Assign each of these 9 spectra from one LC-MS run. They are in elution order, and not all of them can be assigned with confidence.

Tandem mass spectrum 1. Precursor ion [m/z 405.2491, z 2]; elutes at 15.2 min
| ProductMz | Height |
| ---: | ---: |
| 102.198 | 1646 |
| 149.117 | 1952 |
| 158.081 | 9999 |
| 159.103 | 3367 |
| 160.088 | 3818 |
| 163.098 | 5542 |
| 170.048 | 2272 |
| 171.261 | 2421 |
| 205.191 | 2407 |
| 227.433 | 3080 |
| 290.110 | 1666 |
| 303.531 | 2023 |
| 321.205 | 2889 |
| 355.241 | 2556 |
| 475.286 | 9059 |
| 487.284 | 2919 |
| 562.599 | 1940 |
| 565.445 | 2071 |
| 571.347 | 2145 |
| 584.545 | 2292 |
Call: unidentified

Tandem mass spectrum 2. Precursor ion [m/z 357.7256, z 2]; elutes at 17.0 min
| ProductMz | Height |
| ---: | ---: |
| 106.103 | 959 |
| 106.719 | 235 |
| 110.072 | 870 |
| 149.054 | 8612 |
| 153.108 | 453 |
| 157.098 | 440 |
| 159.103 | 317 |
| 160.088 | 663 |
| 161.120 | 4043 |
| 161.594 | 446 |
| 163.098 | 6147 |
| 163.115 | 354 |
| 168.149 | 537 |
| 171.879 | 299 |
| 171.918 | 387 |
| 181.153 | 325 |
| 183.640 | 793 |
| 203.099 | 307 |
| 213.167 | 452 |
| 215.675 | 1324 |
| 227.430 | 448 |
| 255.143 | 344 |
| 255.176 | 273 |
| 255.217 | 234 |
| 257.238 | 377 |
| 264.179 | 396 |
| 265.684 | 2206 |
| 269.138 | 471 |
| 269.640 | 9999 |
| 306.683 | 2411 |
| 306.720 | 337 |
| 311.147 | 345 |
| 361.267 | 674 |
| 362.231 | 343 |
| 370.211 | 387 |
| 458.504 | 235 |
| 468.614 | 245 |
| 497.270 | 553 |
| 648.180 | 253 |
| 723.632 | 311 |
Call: unknown

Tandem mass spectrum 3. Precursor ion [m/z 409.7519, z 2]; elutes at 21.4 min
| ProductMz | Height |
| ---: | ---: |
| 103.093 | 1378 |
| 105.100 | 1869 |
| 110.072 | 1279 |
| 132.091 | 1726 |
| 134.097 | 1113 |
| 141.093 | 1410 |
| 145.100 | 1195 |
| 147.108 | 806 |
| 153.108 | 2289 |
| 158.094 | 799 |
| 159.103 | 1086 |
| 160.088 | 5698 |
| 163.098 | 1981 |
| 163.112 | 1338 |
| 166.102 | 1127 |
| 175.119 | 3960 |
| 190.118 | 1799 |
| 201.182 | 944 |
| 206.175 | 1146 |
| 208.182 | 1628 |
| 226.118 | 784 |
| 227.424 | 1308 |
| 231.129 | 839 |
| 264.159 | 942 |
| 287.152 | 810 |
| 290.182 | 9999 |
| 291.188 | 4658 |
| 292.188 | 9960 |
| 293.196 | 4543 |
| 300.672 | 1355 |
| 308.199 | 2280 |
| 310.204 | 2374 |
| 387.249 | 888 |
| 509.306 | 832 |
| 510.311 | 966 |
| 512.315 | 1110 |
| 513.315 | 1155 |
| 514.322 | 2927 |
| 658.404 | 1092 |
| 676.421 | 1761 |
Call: none found

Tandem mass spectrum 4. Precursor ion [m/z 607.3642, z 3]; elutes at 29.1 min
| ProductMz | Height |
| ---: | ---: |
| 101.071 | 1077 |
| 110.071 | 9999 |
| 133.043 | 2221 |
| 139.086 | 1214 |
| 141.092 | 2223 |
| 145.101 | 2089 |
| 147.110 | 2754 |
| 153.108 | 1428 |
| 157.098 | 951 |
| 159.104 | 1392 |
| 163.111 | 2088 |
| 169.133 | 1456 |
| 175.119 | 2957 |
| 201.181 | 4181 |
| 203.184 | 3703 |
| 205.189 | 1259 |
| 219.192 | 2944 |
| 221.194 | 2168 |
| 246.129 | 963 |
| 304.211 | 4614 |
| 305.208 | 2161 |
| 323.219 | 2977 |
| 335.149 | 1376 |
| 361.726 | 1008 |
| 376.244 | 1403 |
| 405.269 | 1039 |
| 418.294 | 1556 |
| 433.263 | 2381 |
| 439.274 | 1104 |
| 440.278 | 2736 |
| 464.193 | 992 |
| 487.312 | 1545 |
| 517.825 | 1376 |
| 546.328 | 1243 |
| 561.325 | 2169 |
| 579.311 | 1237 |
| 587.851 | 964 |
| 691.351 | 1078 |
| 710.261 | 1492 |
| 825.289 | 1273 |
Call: unassigned

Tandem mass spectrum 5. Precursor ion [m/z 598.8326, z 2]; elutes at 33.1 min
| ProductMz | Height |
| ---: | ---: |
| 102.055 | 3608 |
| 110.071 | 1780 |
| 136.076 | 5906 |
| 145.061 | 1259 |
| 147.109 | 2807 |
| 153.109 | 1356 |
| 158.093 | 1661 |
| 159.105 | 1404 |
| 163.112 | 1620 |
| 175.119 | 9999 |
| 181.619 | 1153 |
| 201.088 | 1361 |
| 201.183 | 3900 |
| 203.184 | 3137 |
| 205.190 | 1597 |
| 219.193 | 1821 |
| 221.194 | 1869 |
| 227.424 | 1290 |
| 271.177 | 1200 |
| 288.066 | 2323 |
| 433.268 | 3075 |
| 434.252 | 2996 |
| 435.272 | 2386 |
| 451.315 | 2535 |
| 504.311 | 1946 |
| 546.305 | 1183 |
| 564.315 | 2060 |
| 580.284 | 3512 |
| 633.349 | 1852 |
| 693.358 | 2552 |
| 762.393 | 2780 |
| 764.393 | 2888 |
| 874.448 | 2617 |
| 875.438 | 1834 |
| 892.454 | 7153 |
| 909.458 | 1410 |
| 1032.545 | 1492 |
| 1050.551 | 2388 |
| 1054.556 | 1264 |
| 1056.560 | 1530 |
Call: [iTRAQ8plex]-QAEEFIR (0.95)
Precursor error: +0.2 ppm
Intensity explained: 38%
Labelled peaks: 102.055 = immonium E; 158.093 = y1-NH3; 175.119 = y1; 271.177 = y2-NH3; 433.268 = b1; 435.272 = y3; 504.311 = b2; 546.305 = y4-H2O; 564.315 = y4; 633.349 = b3; 693.358 = y5; 762.393 = b4; 764.393 = y6; 909.458 = b5

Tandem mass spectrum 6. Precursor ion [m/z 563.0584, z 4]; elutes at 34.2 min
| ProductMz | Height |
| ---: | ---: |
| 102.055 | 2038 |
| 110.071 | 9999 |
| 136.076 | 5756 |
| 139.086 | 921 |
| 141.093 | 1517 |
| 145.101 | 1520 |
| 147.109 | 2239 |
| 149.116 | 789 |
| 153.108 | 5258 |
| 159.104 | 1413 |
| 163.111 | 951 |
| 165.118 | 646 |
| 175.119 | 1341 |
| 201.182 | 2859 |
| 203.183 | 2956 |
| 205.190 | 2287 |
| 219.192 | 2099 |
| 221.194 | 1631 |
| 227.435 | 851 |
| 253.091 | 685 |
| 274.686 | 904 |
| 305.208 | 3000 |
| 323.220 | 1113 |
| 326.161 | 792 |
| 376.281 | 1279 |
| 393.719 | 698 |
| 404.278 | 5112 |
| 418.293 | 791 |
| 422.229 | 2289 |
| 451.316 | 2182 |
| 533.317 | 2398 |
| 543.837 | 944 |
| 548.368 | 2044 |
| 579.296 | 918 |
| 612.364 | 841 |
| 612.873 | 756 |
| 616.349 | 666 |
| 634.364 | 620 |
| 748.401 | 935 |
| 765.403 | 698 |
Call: [iTRAQ8plex]-VETNYDHWRPVPK[iTRAQ8plex] (0.90)
Precursor error: -7.5 ppm
Intensity explained: 51%
Labelled peaks: 102.055 = immonium E; 110.071 = immonium H; 136.076 = immonium Y; 253.091 = int(DH); 274.686 = y2 2+; 305.208 = cleaved tag; 376.281 = a1; 404.278 = b1; 451.316 = y1; 533.317 = b2; 543.837 = y6 2+; 548.368 = y2; 612.364 = y7 2+; 616.349 = b3-H2O; 634.364 = b3; 748.401 = b4

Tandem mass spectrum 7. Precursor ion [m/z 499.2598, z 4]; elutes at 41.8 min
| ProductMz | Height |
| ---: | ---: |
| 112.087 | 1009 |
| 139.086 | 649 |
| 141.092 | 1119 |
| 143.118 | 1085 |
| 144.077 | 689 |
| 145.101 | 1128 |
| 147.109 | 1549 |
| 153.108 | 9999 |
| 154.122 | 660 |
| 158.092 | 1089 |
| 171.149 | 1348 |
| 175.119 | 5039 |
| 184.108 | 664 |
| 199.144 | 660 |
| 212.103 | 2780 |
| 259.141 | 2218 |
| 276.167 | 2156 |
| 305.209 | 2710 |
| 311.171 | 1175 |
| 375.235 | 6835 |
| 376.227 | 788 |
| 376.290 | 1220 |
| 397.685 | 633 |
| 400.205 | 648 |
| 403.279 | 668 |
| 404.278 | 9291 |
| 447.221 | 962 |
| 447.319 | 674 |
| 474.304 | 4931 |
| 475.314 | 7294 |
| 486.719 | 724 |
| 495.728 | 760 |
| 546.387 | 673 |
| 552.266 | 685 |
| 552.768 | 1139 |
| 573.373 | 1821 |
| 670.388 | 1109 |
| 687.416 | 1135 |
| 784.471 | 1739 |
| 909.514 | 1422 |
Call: unidentified

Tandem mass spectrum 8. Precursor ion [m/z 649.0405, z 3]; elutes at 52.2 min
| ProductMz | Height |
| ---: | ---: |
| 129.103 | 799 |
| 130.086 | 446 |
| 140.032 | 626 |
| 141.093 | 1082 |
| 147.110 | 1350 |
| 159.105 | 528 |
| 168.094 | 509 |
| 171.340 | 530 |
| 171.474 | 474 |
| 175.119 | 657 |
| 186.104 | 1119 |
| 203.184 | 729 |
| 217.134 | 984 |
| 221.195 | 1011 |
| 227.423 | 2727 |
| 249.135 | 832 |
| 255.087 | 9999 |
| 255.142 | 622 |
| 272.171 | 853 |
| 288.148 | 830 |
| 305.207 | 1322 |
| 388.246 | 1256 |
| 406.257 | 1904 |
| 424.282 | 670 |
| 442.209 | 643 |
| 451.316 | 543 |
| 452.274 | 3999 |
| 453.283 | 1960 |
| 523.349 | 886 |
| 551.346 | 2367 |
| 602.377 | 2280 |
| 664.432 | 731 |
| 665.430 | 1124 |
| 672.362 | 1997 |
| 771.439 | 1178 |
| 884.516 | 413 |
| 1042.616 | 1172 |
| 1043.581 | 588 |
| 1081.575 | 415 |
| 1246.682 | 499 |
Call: [iTRAQ8plex]-TPVPFGGTLVGETLPR (0.98)
Precursor error: +0.5 ppm
Intensity explained: 21%
Labelled peaks: 175.119 = y1; 255.142 = y2-NH3; 272.171 = y2; 406.257 = b1; 602.377 = b3; 672.362 = y6; 771.439 = y7; 884.516 = y8; 1043.581 = b8-H2O; 1246.682 = y12

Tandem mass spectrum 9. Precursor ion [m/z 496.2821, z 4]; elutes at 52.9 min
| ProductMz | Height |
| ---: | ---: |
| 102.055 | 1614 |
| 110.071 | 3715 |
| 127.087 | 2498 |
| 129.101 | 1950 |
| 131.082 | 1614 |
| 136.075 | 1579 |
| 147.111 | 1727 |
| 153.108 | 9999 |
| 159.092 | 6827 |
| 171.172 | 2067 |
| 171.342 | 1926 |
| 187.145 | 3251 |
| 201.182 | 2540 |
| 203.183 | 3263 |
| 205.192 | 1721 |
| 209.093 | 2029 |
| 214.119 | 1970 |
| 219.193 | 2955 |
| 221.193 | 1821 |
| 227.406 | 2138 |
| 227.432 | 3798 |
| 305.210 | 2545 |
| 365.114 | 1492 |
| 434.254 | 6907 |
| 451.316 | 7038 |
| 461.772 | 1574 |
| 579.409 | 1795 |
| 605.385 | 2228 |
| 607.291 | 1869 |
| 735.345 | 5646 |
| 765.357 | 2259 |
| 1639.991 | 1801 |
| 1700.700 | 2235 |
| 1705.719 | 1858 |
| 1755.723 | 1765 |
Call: not identified

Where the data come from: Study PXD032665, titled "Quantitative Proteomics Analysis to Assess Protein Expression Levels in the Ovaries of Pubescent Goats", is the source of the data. In terms of species, the sample is from Capra hircus. For digestion, trypsin was used. Instrument used: Q Exactive HF.